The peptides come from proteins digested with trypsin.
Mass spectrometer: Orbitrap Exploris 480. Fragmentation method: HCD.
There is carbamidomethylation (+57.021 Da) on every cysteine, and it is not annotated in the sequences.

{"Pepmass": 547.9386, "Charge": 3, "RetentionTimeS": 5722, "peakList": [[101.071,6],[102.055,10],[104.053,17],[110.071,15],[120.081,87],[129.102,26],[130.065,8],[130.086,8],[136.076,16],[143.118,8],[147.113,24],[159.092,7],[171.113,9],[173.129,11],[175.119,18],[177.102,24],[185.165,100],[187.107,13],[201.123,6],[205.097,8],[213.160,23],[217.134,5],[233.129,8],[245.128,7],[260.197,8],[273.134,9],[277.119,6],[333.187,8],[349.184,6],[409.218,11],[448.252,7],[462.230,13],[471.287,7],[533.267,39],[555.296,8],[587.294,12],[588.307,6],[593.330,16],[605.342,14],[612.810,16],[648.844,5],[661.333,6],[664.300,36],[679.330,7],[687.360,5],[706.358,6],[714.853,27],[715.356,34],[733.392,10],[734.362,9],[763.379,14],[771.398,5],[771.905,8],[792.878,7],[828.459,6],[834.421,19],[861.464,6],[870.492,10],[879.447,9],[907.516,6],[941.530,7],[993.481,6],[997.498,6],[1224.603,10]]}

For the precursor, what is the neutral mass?
Taking the proton mass 1.00728 off the m/z and then multiplying by 3 gives 1640.794 Da.

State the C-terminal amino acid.
Arginine (R).

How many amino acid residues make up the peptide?
The peptide has 16 residues.

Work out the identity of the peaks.
- Q immonium, 101.071
- E immonium, 102.055
- M immonium, 104.053
- F immonium, 120.081
- Y immonium, 136.076
- a2, 143.118
- b2, 171.113
- y1, 175.119
- y2-NH3, 245.128
- y3, 333.187
- y4, 462.230
- y5, 533.267
- b6-NH3, 587.294
- b7, 661.333
- y6, 664.300
- y7, 763.379
- y8, 834.421
- b9, 879.447

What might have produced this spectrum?
IGAYAQGFAVMAEASR
Match probability: 99%

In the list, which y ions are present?
y1, y3, y4, y5, y6, y7 and y8.

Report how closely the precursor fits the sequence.
Calculated m/z 547.9400 implies an error of -2.5 ppm.

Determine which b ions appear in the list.
b2, b7 and b9.

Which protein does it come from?
6-phosphogluconate dehydrogenase, decarboxylating (gnd, Q1MFH7, Rhizobium johnstonii), residues 340 to 355; number of other genes with the same peptide: 8.